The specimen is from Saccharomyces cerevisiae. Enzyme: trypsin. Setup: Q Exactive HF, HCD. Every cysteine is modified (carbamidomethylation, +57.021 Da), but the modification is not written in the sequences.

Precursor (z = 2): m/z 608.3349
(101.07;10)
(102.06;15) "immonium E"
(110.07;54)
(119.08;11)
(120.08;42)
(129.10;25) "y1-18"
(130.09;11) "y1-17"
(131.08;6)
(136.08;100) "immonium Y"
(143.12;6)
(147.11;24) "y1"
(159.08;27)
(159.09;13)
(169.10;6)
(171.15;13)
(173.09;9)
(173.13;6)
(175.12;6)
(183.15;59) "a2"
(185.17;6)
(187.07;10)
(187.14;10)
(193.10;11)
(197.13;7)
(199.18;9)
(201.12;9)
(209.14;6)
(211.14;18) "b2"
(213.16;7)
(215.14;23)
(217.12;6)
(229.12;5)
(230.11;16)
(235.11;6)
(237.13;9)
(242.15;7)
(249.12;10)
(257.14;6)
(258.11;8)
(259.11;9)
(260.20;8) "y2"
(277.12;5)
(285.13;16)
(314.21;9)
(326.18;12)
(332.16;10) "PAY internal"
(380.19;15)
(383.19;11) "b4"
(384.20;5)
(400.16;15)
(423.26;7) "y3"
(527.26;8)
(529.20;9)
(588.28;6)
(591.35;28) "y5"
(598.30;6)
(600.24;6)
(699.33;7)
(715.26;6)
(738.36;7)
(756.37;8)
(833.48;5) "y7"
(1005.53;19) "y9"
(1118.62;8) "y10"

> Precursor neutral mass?
1214.655 Da, found by subtracting 1.00728 from the m/z and multiplying the difference by 2.

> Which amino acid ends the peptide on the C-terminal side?
Lysine, written K.

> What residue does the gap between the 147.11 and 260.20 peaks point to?
The gap equals 113.09 and corresponds to leucine or isoleucine (L/I), which has a residue mass of 113.08.

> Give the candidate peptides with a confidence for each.
#1 PLGDIEPAYLK | confident

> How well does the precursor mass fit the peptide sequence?
Theoretical m/z = 608.3346, thus error = +0.5 ppm.

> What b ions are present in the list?
b2 and b4.

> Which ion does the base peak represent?
Peak m/z 136.08 -> immonium Y: the immonium ion of tyrosine.